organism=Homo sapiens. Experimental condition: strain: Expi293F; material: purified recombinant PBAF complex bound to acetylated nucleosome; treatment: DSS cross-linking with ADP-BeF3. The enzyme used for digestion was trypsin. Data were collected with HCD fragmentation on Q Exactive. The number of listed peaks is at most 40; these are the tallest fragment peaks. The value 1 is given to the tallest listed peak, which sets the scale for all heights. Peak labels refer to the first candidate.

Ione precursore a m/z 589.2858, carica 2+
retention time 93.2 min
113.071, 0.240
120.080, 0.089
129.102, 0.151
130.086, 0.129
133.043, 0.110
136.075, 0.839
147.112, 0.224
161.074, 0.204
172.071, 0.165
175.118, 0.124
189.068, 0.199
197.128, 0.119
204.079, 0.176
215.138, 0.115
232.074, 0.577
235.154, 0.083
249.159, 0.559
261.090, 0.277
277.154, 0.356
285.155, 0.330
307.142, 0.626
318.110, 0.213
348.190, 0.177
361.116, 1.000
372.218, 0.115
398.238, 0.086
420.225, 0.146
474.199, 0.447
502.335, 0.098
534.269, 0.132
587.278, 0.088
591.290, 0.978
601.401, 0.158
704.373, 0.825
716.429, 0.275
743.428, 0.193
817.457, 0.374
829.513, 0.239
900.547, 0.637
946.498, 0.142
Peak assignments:
147.112	y1
307.142	y2
420.225	y3
534.269	y4
591.290	y5
704.373	y6
817.457	y7
946.498	y8
232.074	b2
361.116	b3
474.199	b4
587.278	b5
129.102	y1-H2O
130.086	y1-NH3
204.079	a2
172.071	GN internal
261.090	ME internal
285.155	LGN internal
398.238	ILGN internal
133.043	C(cam) immonium
Leading candidate: (carb)-GMEILGNLC(cam)K, 90%
Formula: C48H84N14O16S2
Calculated monoisotopic mass: 1176.5631 Da
Precursor error: -5.1 ppm
Matched intensity: 58%
Backbone bonds with an ion: 8 of 9
From protein: AT-rich interactive domain-containing protein 2 (ARID2, Q68CP9)
Protein positions: 374-383
Measured neutral mass: 1176.557 Da
Order taken from the database: G1-M2